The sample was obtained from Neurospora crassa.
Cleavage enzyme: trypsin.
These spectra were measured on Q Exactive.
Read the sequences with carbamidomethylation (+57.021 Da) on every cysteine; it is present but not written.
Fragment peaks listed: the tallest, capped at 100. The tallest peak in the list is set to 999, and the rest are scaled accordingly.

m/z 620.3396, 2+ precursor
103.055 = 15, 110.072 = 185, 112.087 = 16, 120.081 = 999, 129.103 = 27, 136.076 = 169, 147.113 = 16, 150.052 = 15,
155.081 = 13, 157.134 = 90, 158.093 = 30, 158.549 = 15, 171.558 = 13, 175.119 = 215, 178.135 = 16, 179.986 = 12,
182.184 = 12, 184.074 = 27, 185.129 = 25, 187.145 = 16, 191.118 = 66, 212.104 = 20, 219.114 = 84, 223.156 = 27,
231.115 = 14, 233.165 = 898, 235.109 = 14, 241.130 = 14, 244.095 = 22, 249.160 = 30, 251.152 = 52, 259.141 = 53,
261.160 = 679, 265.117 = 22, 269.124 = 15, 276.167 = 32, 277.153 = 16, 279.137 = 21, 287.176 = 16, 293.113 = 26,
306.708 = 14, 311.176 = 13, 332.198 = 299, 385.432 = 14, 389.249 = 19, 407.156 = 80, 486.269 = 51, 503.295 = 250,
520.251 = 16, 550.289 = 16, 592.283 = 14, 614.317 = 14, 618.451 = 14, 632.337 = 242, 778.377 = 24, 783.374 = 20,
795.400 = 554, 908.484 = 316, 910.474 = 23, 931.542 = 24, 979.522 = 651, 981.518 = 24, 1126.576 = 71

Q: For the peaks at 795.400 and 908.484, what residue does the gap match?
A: Gap: 113.084 | Match: leucine or isoleucine (L/I) | Residue mass: 113.084

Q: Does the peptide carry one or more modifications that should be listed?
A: No, none to report.

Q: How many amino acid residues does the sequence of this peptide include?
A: 10 residues in total.

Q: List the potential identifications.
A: LFALYENLTR
Confidence: 99%

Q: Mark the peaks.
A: 112.09 imm. R-NH3; 120.08 imm. F; 136.08 imm. Y; 157.13 int(AL-CO); 158.09 y(1)-NH3; 175.12 y(1); 185.13 int(AL); 191.12 int(FA-CO); 219.11 int(FA); 233.17 a(2); 244.10 int(EN); 249.16 int(LY-CO); 259.14 y(2)-NH3; 261.16 b(2); 265.12 int(YE-CO); 276.17 y(2); 277.15 int(LY); 293.11 int(YE); 332.20 b(3); 389.25 y(3); 407.16 int(YEN); 486.27 y(4)-NH3; 503.30 y(4); 632.34 y(5); 778.38 y(6)-NH3; 795.40 y(6); 908.48 y(7); 979.52 y(8)

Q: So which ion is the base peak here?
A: m/z 120.081 is labelled imm. F, which refers to the immonium ion of phenylalanine.

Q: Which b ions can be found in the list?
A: b2 and b3.

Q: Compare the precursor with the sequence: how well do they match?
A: The theoretical value, m/z 620.3402, yields a relative error of -1.0 ppm.

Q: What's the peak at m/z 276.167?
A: That peak, m/z 276.167, is y(2): the last 2 residues (TR), charge 1+.